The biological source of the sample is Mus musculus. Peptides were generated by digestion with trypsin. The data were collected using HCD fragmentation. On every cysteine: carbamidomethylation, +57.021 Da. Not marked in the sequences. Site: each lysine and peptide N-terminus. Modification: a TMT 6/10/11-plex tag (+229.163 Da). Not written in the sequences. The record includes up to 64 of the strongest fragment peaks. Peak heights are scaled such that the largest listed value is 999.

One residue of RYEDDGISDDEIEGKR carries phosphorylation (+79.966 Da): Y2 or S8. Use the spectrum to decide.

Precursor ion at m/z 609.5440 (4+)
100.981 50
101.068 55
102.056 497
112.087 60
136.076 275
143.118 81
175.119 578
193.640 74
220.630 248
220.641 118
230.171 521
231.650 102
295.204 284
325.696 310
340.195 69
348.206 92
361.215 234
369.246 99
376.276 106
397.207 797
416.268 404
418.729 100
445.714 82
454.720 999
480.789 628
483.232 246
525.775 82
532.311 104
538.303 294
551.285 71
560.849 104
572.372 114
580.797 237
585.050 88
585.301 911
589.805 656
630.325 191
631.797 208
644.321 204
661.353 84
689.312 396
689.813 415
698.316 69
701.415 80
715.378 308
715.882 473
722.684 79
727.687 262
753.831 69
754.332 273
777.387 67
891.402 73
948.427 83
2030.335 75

The location is S8: RYEDDGIS[Phospho]DDEIEGKR. Looking at b4++ at 397.207, b5++ at 454.720 and b6++ at 483.232, the match is with S8, not with Y2.

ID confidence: 99%
Peak labels: {"175.119": "y1", "295.204": "y3++", "416.268": "y5++", "480.789": "y6++", "538.303": "y7++", "193.640": "b1++", "397.207": "b4++", "454.720": "b5++", "483.232": "b6++", "572.372": "y3-NH3", "701.415": "y4-NH3", "630.325": "y9-H3PO4++", "715.378": "y11-H3PO4++", "532.311": "b2-NH3", "661.353": "b3-NH3", "891.402": "b5-NH3", "445.714": "b5-H2O++", "948.427": "b6-NH3", "631.797": "b9-H3PO4++", "689.312": "b10-H3PO4++", "753.831": "b11-H3PO4++", "585.050": "parent-H3PO4++++", "102.056": "Imm-E", "112.087": "Imm-R-NH3", "136.076": "Imm-Y", "230.171": "tag ion", "689.813": "b10-H3PO4++ M+1", "715.882": "y11-H3PO4++ M+1"}